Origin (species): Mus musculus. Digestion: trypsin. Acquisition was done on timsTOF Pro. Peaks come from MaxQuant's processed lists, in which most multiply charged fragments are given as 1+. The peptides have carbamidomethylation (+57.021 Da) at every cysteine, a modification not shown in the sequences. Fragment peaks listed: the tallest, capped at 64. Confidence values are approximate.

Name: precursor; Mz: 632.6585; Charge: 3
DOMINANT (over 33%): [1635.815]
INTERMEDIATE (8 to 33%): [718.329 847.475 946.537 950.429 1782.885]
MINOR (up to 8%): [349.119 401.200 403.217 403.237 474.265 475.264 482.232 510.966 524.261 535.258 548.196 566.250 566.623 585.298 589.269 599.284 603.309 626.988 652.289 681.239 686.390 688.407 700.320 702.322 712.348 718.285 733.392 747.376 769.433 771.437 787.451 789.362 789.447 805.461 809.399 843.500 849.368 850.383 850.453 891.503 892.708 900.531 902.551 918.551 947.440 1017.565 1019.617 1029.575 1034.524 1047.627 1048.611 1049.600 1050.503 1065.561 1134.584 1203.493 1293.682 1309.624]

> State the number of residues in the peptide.
Residues: 16.

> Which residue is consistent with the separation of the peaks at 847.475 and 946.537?
The gap equals 99.062 and corresponds to valine (V), which has a residue mass of 99.068.

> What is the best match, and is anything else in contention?
LFGYRPLVTMDEAVER (high)

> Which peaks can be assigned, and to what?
{"y3": 403.237, "y4": 474.265, "internal FGYR": 524.261, "y5-H2O": 585.298, "y5": 603.309, "parent-NH3³⁺": 626.988, "y6-H2O": 700.320, "y6": 718.329, "b13²⁺": 747.376, "y14-H2O²⁺": 809.399, "b7": 847.475, "y7": 849.368, "a8": 918.551, "b8": 946.537, "y8": 950.429, "b9-H2O": 1029.575, "b11": 1293.682, "y14": 1635.815, "y15": 1782.885}